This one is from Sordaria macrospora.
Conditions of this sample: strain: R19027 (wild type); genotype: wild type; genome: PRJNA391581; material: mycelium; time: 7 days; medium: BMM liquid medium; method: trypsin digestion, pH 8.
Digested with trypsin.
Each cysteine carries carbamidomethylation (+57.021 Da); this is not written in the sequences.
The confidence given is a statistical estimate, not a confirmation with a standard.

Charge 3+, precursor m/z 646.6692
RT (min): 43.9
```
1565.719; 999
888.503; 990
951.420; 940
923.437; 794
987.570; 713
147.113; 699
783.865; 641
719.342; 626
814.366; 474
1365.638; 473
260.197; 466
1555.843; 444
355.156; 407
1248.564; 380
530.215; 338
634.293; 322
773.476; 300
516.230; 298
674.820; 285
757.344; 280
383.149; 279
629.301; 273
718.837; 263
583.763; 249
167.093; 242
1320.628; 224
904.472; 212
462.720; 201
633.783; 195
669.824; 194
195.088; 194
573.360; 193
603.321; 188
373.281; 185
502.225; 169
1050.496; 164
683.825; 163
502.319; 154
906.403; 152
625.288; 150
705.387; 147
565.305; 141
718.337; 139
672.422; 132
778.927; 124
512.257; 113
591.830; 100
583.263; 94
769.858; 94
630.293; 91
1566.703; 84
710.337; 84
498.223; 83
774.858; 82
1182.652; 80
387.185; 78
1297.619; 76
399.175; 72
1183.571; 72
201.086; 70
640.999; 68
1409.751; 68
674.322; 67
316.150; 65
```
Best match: MGGHFVQGHVDTVAEIIK
Reliability: 0.99
Close rivals: none in contention
Modifications: none
Chemical formula: C86H136N24O25S
Error: +1.5 ppm
Share of listed intensity explained: 62%
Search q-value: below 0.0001
Protein match: Riboflavin synthase (SMACR_05191, A0A8S8ZVS3)
Organism: Sordaria macrospora
Residues whose order the peaks leave open: M1-H4, V6-Q7
Fragment matches:
147.113	y_1
167.093	int(GH-28)
195.088	int(GH)
201.086	int(AE)
260.197	y_2
316.150	int(VDT)
355.156	a_4
373.281	y_3
383.149	b_4
387.185	int(DTVA)
399.175	b_8-17(2+)
502.225	a_5
502.319	y_4
512.257	int(HFVQ)
530.215	b_5
573.360	y_5
583.263	b_11(2+)
633.783	b_12(2+)
640.999	precursor-17(3+)
672.422	y_6
674.322	b_13-18(2+)
718.837	b_14(2+)
757.344	b_7
773.476	y_7
814.366	b_8
888.503	y_8
951.420	b_9
987.570	y_9
1050.496	b_10
1248.564	b_12-18
1365.638	b_13
1555.843	y_14
1565.719	b_15